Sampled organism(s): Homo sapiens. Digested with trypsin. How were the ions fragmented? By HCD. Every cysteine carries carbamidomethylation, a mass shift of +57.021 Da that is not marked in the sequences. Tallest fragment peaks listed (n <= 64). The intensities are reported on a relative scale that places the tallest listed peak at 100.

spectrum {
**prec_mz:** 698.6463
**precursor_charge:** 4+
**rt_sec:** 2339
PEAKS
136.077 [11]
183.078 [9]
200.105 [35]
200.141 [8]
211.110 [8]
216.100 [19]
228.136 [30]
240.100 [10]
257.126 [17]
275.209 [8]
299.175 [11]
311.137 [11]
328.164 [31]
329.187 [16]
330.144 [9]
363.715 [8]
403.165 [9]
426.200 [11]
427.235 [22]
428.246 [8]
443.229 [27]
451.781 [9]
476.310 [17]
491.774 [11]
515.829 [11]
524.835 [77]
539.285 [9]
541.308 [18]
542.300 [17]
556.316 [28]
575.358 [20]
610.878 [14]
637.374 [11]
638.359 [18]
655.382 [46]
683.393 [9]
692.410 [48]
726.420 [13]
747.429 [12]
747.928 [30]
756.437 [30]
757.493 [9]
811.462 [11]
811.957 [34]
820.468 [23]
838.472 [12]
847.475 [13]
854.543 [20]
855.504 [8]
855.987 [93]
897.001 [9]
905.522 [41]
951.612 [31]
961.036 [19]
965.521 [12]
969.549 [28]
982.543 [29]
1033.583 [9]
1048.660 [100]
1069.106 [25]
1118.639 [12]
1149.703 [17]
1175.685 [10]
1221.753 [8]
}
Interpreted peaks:
mz,ion
275.209,y2
757.493,y6
854.543,y7
951.612,y8
476.310,y8²⁺
1048.660,y9
524.835,y9²⁺
1149.703,y10
575.358,y10²⁺
610.878,y11²⁺
692.410,y12²⁺
756.437,y13²⁺
820.468,y14²⁺
855.987,y15²⁺
905.522,y16²⁺
969.549,y17²⁺
1033.583,y18²⁺
1069.106,y19²⁺
1118.639,y20²⁺
228.136,b2
443.229,b4
556.316,b5
655.382,b6
726.420,b7
982.543,b9
515.829,y9-H2O²⁺
747.429,y13-H2O²⁺
747.928,y13-NH3²⁺
811.462,y14-H2O²⁺
811.957,y14-NH3²⁺
847.475,y15-NH3²⁺
897.001,y16-NH3²⁺
961.036,y17-NH3²⁺
211.110,b2-NH3
426.200,b4-NH3
539.285,b5-NH3
637.374,b6-H2O
638.359,b6-NH3
965.521,b9-NH3
200.141,a2
200.105,internal-AQ
216.100,internal-SQ
257.126,internal-QQ
299.175,internal-VAQ
328.164,internal-AQQ
329.187,internal-SQL
330.144,internal-NSQ
427.235,internal-VAQQ
136.077,immonium Y
Assignment: INSQLVAQQVAQQYATPPPPKKEKK, probability 99%
Calculated mass: 2790.5392 Da; Precursor error: +6.0 ppm; Bonds covered: 18 of 24; Protein match: RING1 and YY1-binding protein (RYBP, Q8N488); Protein positions: 57-81; Measured neutral mass: 2790.556 Da; Stretches of unproven order: I1-N2, S3-Q4, P20-E23